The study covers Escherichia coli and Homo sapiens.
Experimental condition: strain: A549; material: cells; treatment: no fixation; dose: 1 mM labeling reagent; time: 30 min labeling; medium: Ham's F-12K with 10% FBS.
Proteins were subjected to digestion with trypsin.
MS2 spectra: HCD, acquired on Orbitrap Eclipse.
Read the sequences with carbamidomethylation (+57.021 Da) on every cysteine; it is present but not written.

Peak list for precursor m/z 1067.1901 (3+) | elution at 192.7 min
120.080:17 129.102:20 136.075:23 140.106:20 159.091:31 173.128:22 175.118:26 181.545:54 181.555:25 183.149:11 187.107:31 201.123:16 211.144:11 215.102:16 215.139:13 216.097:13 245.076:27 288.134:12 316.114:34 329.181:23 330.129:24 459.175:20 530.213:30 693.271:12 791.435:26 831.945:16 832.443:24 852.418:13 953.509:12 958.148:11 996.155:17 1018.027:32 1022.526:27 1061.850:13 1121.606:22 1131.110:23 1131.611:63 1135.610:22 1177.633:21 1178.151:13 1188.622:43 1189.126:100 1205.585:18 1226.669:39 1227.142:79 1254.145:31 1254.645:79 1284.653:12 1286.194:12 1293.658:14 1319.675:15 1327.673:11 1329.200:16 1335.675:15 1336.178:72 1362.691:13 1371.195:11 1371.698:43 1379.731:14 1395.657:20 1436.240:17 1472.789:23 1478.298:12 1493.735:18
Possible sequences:
1) DVDEAYMN[Deamidated]KVELESRLEGLTDEINFLR 80%
2) none of these 20%
Neutral mass: 3198.548 Da
Peak annotations:
m/z 175.12: y1 +R
m/z 791.44: y6
m/z 1177.63: y10
m/z 831.95: y14^2+
m/z 1131.11: y19^2+
m/z 1188.62: y20^2+ +N[Deamidated]
m/z 1254.15: y21^2+ +M
m/z 1335.68: y22^2+ +Y
m/z 1371.20: y23^2+ +A
m/z 215.10: b2 +DV
m/z 330.13: b3 +D
m/z 459.18: b4 +E
m/z 530.21: b5 +A
m/z 693.27: b6 +Y
m/z 1362.69: y23-17^2+
m/z 187.11: a2
m/z 316.11: int DEA
m/z 120.08: F immonium
m/z 136.08: Y immonium
m/z 832.44: y14^2+ iso1
m/z 1189.13: y20^2+ iso1
m/z 1254.65: y21^2+ iso1